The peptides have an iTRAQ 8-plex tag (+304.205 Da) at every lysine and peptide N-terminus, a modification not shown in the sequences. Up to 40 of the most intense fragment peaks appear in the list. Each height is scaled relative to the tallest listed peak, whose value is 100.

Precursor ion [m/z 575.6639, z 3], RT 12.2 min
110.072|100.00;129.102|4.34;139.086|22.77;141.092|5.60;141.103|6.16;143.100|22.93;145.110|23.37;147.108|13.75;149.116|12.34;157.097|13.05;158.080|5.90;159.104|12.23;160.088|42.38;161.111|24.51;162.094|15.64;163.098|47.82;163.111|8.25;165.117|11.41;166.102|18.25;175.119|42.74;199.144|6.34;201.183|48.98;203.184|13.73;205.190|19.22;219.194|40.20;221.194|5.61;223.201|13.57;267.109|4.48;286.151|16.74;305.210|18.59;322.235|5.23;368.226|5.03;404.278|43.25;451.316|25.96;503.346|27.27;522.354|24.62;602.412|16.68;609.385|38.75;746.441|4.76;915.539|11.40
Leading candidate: VVVTM(ox)EHSAK, secure
PTMs: oxidation on M5; Calculated mass: 1723.9752 Da; Explained intensity: 37%; Cleavages seen: 7 of 9; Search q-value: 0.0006; Neutral mass: 1723.970 Da; Order not fixed by the main ion series: T4-E6
Assignments:
H immonium: 110.072
cleaved tag: 305.210
b1: 404.278
y1: 451.316
b2: 503.346
y2: 522.354
b3: 602.412
y3: 609.385
y4: 746.441
b6-CH4SO: 915.539

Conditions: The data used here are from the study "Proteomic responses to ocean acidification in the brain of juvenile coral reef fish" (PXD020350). organism=Acanthochromis polyacanthus. The study examines how elevated CO2 (short-term, long-term developmental and inter-generational exposure) affects the brain proteome of 5-week-old juvenile spiny damselfish whose parents were either behaviourally sensitive or tolerant to elevated CO2. Pools of three brains per treatment and parental phenotype were labelled with iTRAQ 8-plex, giving two experiments (two family lines) each mixing four CO2 treatments for two parental phenotypes. Sample conditions: material: whole brain; time: juvenile, 5 weeks old; extract: protein, tryptic peptides, SCX fractionated; mixed channels: control and elevated CO2 (short-term, long-term, inter-generational) for sensitive and tolerant parental phenotypes. Enzymatic digestion was performed using trypsin. Mass spectrometer: Q Exactive HF.